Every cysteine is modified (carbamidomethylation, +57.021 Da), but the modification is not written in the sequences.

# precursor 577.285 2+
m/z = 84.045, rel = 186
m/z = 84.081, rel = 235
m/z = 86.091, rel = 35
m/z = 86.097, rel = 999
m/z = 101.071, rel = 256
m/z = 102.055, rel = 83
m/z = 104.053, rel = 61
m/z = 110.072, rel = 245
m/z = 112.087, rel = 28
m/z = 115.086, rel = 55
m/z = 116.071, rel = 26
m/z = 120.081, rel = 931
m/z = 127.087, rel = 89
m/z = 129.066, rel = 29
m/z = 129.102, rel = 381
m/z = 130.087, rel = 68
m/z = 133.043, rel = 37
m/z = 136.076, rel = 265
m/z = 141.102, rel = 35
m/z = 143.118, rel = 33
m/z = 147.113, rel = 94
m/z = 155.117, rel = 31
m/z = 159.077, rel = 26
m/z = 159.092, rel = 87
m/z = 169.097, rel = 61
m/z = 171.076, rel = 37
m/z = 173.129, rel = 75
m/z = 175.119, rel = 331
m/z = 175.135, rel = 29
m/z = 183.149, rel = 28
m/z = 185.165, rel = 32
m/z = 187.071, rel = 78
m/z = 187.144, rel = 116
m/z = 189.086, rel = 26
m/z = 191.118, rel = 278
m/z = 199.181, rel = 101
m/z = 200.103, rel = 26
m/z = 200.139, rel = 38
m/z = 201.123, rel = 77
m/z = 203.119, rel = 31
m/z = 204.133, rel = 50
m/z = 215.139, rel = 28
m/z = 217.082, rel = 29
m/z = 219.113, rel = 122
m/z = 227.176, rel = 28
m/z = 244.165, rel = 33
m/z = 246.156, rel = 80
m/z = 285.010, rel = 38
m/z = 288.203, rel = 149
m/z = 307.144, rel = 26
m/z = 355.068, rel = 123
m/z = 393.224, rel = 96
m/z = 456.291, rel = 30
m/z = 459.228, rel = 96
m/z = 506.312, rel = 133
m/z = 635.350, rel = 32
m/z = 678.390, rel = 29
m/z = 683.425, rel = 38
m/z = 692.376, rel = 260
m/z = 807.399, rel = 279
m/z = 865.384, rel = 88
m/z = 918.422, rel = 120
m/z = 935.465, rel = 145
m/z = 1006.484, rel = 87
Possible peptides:
  FAQDGELFAR, high
PTMs: none
Monoisotopic mass: 1152.5564 Da
Matched intensity: 60%
Bonds covered: 9 of 9
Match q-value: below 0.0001
Organism: Dreissena polymorpha
Residues whose order the peaks leave open: none
Peak identities: y1 = 175.119; y2 = 246.156; y3 = 393.224; y4 = 506.312; y5 = 635.350; y6 = 692.376; y7 = 807.399; y8 = 935.465; y9 = 1006.484; b2 = 219.113; y8-NH3 = 918.422; y8-H2O^2 = 459.228; a2 = 191.118; internal GE-CO = 159.077; internal GE = 187.071; internal AQ = 200.103; imm E-H2O = 84.045; imm L/I = 86.097; imm Q = 101.071; imm E = 102.055; imm R-NH3 = 112.087; imm F = 120.081

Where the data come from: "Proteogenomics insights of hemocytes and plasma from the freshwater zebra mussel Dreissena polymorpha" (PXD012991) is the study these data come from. Sample species: Dreissena polymorpha. The peptides result from digestion with trypsin. Mass spectrometer used: Q Exactive.